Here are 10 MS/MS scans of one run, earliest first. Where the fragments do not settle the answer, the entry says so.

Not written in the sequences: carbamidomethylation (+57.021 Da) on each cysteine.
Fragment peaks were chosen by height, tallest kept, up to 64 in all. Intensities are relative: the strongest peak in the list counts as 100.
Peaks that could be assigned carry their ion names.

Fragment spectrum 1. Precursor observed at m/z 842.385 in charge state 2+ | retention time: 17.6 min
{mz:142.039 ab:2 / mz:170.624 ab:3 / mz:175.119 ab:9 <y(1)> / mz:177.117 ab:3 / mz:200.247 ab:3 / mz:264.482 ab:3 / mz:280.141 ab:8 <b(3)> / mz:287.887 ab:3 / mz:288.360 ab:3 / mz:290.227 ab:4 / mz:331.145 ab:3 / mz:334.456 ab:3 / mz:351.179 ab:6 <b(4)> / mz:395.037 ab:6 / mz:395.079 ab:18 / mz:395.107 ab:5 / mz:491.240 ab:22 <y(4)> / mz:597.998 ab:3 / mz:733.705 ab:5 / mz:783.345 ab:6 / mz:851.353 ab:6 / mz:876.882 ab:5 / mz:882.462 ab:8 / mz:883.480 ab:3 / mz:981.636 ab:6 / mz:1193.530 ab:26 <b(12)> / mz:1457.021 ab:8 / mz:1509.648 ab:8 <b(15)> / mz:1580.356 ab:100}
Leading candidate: AAHAEANADRADMANR
Reliability: 0.90

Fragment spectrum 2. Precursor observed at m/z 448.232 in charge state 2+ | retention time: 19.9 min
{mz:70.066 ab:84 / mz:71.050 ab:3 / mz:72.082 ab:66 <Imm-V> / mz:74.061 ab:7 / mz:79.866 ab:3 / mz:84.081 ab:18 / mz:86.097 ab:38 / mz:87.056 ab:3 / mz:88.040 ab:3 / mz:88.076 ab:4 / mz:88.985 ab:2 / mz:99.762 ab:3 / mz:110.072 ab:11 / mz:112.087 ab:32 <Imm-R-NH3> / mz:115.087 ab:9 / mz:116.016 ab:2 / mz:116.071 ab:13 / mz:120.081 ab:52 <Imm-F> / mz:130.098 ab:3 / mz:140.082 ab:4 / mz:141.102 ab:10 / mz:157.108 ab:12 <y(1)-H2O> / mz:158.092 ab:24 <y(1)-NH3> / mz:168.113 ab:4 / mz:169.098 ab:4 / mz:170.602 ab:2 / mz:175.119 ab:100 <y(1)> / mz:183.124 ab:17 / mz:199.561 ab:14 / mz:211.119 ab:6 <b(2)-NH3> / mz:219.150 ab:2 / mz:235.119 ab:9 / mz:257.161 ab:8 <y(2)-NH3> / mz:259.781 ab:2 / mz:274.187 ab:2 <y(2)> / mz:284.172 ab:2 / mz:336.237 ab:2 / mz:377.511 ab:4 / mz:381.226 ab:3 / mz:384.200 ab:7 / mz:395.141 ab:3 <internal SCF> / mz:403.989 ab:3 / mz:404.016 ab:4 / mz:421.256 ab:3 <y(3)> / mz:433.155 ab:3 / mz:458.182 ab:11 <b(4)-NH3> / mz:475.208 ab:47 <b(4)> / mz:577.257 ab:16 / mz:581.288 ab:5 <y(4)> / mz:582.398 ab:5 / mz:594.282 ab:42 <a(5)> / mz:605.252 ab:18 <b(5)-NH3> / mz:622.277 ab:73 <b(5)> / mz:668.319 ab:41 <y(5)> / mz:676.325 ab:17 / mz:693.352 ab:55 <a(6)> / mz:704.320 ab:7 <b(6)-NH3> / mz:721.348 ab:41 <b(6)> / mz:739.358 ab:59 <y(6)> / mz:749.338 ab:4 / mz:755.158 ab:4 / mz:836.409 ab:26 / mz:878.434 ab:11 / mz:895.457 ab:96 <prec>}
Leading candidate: RASCFVR
Reliability: 0.99

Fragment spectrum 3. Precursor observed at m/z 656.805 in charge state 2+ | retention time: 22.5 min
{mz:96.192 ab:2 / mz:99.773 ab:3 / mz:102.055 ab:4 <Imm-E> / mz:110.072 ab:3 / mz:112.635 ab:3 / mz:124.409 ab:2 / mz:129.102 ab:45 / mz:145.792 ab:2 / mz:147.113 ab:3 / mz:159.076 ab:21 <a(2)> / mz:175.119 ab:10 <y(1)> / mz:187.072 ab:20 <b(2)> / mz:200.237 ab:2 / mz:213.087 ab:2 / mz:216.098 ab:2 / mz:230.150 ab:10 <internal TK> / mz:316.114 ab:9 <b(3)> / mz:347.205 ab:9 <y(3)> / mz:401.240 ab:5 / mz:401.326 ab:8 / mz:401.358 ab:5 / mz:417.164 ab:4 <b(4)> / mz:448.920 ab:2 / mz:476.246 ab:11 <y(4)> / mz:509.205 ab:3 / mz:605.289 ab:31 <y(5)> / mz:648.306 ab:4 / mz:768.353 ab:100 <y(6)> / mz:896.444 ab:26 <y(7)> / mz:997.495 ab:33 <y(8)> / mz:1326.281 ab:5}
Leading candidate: DAETKYEEATR
Reliability: 0.99

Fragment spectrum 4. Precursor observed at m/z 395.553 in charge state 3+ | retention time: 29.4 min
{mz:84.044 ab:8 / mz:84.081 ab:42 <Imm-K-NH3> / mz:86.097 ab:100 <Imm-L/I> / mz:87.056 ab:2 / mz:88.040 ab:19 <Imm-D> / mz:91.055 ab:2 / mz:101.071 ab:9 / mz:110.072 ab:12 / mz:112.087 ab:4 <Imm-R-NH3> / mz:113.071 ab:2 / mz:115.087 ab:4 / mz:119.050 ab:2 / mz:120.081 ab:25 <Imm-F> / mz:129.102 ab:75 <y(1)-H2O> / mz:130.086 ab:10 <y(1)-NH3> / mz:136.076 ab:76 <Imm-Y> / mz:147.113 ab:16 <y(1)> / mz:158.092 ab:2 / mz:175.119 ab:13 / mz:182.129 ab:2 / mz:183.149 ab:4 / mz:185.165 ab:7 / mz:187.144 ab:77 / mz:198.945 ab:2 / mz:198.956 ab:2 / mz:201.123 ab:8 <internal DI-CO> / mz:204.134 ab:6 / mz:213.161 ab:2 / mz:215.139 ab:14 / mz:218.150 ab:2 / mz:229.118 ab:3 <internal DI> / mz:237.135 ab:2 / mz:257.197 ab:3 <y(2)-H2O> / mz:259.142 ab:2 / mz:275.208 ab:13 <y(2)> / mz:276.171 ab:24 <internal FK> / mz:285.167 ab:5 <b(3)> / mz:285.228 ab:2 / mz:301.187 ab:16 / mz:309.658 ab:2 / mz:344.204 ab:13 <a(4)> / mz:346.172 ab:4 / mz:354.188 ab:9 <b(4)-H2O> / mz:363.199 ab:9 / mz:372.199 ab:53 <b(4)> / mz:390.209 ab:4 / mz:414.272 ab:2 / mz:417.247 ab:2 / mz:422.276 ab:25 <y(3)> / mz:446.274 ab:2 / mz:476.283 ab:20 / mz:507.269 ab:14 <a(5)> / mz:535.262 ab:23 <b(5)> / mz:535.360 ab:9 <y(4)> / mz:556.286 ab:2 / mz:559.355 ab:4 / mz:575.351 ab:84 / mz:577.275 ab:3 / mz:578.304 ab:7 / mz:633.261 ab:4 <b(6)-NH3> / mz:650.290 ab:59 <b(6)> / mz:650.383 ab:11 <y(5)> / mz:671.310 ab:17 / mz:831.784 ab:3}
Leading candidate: RAGSYDIFKK
Reliability: 0.99

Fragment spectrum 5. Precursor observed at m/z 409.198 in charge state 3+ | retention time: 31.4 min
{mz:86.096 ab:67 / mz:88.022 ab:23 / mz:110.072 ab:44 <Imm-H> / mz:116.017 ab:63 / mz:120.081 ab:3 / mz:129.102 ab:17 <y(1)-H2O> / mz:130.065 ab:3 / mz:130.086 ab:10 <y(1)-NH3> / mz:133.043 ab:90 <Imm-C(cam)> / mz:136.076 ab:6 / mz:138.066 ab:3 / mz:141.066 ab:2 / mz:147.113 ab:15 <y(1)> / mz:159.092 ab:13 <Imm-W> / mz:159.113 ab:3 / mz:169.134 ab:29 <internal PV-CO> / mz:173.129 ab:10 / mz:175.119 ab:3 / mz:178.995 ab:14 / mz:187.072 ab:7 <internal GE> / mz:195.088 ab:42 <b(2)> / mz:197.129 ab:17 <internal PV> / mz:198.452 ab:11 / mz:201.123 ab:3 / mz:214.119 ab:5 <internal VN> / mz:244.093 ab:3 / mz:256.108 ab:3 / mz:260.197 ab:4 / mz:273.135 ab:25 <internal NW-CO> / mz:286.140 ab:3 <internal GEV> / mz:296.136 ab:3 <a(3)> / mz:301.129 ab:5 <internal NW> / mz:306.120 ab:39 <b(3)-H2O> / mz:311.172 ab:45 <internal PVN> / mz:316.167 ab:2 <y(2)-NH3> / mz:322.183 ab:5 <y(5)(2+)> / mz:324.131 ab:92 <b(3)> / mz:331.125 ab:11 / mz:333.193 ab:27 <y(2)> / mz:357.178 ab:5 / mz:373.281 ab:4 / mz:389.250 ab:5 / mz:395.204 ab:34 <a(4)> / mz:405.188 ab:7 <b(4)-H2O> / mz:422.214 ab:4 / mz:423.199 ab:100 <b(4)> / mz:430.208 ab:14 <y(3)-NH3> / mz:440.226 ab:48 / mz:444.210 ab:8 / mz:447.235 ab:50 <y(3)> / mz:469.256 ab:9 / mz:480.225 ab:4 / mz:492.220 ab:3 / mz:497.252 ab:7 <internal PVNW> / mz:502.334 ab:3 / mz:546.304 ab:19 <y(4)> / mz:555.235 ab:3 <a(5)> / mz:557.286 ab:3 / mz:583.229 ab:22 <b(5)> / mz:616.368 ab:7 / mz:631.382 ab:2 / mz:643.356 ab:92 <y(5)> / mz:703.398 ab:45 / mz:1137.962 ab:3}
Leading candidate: HGEVCPVNWK
Reliability: 0.99
Probable co-eluting peptide: LSNELIK, charge 2, m/z 408.75; its peaks: b(2) 201.12, y(2) 260.20, y(3) 373.28, b(4) 444.21, y(5) 616.37, y(6) 703.40

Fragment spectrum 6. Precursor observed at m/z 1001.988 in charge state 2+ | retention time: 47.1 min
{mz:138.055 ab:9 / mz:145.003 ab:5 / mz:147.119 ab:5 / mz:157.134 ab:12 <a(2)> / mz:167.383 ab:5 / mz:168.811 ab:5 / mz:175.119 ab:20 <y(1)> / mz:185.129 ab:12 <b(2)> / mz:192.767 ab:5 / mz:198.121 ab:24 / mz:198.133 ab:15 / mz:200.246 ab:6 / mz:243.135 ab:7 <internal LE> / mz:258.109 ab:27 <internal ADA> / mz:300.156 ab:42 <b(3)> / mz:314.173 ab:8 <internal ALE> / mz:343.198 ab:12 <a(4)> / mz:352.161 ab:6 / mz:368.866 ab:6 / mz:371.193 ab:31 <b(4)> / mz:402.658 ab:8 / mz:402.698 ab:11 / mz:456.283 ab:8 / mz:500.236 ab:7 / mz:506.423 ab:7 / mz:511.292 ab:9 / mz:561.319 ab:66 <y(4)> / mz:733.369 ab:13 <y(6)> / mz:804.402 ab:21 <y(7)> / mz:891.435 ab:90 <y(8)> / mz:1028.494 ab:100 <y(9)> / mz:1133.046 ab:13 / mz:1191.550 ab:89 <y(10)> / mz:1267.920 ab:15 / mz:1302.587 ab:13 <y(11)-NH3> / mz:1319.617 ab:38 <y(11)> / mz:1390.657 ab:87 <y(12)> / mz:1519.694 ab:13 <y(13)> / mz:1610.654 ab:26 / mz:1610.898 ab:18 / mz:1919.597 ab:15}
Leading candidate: IADALEAQYHSAGDCIIR
Reliability: 0.99

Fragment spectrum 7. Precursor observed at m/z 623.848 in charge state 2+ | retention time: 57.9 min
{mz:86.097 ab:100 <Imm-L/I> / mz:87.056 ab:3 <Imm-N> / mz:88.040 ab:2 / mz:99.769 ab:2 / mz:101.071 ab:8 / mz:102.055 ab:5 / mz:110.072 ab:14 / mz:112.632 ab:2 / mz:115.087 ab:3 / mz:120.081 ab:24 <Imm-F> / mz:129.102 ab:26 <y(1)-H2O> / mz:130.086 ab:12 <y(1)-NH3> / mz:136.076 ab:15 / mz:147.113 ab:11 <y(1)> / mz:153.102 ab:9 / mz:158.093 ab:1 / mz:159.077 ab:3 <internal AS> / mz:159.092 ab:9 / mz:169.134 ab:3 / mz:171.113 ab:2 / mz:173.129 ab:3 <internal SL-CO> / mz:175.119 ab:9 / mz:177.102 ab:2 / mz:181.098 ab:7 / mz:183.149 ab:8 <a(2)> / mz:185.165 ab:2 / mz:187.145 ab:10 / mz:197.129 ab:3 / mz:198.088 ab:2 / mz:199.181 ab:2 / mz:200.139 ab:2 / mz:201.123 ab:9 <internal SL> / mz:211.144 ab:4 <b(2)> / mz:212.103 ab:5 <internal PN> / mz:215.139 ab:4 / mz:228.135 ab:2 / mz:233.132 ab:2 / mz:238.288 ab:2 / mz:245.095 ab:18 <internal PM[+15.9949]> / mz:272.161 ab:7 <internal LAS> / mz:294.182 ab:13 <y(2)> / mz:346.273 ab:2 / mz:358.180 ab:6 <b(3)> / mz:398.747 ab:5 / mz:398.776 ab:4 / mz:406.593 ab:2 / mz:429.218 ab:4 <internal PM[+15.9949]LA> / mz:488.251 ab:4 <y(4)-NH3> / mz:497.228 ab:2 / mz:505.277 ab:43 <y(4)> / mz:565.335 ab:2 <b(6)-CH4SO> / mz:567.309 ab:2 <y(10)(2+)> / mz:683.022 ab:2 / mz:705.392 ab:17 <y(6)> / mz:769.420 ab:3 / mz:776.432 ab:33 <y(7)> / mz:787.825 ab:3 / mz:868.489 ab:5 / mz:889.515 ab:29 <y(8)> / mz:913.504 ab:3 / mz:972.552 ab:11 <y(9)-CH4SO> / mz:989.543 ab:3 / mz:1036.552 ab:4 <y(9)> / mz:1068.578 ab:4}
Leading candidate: IPM[+15.9949]LASLPNFK
Reliability: 0.99

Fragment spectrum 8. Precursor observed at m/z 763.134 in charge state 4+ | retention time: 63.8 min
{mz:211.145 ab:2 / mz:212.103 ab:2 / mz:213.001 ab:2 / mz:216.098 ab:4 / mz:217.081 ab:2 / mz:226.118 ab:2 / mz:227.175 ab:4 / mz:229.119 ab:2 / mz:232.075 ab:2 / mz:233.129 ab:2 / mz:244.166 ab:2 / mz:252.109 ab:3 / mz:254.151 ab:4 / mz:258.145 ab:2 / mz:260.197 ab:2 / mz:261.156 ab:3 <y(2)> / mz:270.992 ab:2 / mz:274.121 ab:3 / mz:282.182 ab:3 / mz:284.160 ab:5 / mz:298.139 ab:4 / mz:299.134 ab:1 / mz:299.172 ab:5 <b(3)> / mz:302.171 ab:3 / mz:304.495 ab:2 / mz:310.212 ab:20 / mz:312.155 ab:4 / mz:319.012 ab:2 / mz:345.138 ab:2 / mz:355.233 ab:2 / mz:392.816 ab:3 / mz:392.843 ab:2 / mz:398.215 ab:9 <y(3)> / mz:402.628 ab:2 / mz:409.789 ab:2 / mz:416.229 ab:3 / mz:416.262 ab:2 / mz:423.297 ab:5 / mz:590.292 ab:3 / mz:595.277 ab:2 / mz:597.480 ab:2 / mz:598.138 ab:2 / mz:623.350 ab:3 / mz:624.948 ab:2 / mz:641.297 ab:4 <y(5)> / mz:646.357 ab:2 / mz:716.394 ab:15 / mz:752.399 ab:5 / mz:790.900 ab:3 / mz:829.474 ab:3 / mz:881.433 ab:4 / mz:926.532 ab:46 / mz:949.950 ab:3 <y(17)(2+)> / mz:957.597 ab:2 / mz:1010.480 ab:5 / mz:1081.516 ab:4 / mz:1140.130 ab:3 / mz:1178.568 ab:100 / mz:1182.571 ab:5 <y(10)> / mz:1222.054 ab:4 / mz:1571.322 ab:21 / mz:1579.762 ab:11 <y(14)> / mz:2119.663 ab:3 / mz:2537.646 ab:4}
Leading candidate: ANIPVLLCAAQGFDPSGRVEELANEHNK
Reliability: 0.90

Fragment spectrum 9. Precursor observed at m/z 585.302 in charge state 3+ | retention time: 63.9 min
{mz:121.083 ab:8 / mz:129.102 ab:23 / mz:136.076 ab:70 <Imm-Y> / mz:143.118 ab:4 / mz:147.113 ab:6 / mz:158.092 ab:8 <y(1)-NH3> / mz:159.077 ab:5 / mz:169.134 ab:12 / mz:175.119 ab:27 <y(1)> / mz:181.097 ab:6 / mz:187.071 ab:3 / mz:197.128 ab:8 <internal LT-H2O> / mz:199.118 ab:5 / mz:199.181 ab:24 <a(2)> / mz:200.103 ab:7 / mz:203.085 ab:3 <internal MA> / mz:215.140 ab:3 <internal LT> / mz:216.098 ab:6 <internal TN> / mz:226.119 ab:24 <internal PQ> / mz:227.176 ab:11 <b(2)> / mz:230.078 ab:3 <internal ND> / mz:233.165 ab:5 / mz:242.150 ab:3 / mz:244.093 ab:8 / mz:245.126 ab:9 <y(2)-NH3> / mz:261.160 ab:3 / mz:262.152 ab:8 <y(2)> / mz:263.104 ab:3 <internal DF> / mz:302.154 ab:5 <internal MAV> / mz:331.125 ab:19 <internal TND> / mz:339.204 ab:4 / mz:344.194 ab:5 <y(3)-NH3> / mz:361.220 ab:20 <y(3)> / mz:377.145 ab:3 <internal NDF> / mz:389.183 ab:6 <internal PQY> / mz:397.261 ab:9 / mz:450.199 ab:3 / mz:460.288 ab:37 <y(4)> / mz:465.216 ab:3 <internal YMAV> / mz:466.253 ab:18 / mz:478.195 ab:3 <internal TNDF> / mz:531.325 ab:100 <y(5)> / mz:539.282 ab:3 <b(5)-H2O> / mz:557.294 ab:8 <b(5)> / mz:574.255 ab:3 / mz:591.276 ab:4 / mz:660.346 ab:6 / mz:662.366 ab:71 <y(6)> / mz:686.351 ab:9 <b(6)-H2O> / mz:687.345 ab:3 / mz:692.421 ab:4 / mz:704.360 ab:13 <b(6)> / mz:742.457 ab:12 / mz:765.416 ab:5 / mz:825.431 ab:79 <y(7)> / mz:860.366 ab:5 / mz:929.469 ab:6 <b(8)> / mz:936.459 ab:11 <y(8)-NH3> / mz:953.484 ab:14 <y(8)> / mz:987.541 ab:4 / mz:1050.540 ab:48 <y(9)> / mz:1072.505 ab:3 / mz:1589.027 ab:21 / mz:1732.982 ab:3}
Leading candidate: ILTNDFPQYMAVVSR
Reliability: 0.99

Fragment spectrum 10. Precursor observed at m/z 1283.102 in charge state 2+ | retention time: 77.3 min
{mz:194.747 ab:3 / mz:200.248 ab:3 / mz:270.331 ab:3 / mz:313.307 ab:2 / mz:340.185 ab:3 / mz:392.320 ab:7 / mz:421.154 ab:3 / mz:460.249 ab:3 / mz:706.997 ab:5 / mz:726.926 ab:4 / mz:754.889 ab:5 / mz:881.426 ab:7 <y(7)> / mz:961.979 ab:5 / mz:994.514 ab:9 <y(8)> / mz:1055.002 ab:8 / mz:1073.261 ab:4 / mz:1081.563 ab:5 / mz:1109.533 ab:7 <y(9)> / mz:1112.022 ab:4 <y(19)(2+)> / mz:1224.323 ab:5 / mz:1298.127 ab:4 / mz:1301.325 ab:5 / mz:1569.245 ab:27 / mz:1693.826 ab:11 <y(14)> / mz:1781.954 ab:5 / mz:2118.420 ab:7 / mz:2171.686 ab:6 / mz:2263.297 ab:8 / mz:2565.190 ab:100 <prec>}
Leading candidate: VAGDDGEIDADELRDILNCAFTR
Reliability: 0.60
Alternatives: anything else, probability 0.40

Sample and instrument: The sample under study is from Schistosoma mansoni. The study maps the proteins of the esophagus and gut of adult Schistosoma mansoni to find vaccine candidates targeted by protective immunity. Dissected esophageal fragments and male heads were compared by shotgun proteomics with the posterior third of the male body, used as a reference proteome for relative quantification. Recorded for this sample: material: esophageal fragment; time: adult, 45 days after mouse infection. Enzyme: trypsin.